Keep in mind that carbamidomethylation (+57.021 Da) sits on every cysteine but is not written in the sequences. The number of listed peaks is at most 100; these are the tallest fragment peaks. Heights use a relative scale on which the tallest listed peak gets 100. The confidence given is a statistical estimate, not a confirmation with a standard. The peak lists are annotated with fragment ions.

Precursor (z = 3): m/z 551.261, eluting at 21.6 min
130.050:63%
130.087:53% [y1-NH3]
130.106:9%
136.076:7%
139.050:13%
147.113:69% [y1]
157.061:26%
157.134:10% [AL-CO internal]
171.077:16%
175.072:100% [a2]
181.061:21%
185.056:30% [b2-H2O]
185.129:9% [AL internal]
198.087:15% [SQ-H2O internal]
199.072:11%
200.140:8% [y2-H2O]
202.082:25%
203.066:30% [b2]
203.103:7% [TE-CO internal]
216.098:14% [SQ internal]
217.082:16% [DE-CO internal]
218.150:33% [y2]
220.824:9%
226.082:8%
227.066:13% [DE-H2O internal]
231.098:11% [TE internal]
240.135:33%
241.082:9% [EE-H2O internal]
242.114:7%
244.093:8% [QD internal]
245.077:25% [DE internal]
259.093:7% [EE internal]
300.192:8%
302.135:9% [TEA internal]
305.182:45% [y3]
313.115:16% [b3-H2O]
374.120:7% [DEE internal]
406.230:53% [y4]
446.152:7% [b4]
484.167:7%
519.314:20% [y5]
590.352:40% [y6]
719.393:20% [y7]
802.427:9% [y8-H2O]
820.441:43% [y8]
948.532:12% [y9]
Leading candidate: DSQDEEKTEALTSAK
Confidence in the match: 99%
Formula: C66H110N18O31
Bond coverage: 11 of 14
Observed mass: 1650.761 Da
Stretches of unproven order: D1-S2, Q3-D4

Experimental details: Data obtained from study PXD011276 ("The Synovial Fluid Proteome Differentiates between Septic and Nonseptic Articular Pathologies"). The sample comes from Equus caballus. Sample conditions: material: synovial fluid; health: osteoarthritis; extract: ProteoMiner low-abundance protein enrichment, on-bead tryptic digest. For digestion, trypsin was used. What were the spectra measured on? Q Exactive.